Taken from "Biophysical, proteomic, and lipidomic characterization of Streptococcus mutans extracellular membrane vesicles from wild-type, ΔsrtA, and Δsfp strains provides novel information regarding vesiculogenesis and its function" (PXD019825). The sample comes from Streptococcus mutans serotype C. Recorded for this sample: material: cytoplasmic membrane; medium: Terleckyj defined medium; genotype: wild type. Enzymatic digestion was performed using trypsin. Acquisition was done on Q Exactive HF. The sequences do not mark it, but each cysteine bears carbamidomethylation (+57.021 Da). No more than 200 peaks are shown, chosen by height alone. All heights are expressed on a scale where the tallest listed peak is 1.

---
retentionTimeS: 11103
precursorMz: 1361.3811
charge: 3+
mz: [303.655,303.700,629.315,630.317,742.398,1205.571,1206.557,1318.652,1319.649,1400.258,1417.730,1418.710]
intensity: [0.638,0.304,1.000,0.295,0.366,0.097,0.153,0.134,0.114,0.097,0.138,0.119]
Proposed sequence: GVQKPEFGLILGSGLGELAEEIENALVLNYADIPNWGR - possible
Measured neutral mass: 4081.121 Da
Peak annotations:
629.315: y5
630.317: y5 iso1
742.398: y6
1205.571: y10
1318.652: y11
1319.649: y11 iso1
1417.730: y12